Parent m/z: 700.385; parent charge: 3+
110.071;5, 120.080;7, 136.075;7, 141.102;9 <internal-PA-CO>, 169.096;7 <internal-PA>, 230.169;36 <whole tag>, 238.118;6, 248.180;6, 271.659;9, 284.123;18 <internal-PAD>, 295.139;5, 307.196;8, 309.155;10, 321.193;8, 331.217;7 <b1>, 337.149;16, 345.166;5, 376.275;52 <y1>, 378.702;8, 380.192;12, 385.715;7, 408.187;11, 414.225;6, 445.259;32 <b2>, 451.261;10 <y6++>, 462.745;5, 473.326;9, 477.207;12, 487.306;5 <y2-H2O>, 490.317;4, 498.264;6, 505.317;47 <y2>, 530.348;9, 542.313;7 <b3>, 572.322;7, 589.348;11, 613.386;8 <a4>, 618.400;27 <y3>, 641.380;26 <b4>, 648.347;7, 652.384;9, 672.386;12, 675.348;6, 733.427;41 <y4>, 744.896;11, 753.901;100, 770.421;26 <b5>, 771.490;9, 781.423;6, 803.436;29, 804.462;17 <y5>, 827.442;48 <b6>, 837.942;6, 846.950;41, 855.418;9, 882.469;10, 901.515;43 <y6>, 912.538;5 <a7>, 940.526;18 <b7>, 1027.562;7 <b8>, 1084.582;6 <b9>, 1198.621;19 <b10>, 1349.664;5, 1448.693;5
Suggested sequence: (tmt)-TNPVEGLSGNPADLEK(tmt)
Probability: 99%
Modified residues: a TMT 6/10/11-plex tag on the N-terminus and a TMT 6/10/11-plex tag on K16; Protein: Calcium-transporting ATPase (ATP2B4, A0ABI7YRU4); Protein positions: 60-75; Neutral mass: 2098.133 Da; Stretches of unproven order: none

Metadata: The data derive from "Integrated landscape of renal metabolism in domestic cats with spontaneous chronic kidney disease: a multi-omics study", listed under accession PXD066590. The sample originates from Felis catus. Enzyme used for proteolysis: trypsin. For these measurements the instrument was Orbitrap Fusion Lumos.